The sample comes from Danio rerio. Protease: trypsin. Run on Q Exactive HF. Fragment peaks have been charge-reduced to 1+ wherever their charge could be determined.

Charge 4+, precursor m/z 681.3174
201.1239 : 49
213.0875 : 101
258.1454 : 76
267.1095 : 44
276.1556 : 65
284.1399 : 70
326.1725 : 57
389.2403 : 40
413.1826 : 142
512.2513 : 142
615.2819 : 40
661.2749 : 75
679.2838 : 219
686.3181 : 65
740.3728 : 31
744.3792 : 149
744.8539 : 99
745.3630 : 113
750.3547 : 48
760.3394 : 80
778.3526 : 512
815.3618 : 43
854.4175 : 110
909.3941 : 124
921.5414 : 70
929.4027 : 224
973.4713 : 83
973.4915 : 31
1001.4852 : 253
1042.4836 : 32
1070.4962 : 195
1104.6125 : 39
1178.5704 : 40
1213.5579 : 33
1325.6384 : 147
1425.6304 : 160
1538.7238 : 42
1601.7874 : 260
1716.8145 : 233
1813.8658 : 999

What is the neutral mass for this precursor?
2721.240 Da, where the mass equals 4 times (m/z − 1.00728).

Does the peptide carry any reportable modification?
No, nothing to report.

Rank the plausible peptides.
EHPWEVMPDLYFYRDPEEIEK
Probability: 99%

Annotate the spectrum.
m/z 213.0875: int. PD
m/z 258.1454: y2-H2O
m/z 267.1095: b2
m/z 276.1556: y2
m/z 284.1399: int. PW
m/z 326.1725: int. PDL
m/z 389.2403: y3
m/z 413.1826: int. PWE
m/z 512.2513: int. PWEV
m/z 661.2749: b5-H2O
m/z 679.2838: b5
m/z 744.3792: y6
m/z 744.8539: y11++
m/z 750.3547: a6
m/z 760.3394: b6-H2O
m/z 778.3526: b6
m/z 909.3941: b7
m/z 1178.5704: y9
m/z 1325.6384: y10
m/z 1601.7874: y12
m/z 1716.8145: y13
m/z 1813.8658: y14

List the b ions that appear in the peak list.
b2, b5, b6 and b7.

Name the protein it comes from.
Small ribosomal subunit protein uS2 (rpsa, Q803F6), residues 192 to 212.